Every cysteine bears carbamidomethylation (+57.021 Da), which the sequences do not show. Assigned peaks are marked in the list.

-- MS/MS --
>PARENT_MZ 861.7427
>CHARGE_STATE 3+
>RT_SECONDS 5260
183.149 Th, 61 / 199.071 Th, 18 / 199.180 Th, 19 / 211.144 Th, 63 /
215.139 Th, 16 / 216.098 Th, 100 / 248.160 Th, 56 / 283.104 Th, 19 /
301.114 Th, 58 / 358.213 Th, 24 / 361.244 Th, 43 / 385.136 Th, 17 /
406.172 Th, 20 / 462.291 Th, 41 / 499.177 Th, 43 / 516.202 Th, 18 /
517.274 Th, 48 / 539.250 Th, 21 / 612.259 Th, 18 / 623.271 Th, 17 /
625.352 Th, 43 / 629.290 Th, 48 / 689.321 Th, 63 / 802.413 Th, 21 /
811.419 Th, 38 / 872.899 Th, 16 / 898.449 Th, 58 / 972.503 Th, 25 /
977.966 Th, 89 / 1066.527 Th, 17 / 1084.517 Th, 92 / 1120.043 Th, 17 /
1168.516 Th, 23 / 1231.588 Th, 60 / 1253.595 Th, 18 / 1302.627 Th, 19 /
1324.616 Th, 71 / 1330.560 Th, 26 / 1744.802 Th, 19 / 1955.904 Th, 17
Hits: no peptide assigned

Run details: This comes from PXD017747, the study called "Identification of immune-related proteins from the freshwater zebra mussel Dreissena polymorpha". This one is from Dreissena polymorpha. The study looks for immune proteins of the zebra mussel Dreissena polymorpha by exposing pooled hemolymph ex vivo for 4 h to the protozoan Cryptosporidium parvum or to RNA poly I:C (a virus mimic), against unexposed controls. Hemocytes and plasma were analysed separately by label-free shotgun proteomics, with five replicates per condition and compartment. Proteins were proteolysed with trypsin. Which instrument? Q Exactive HF.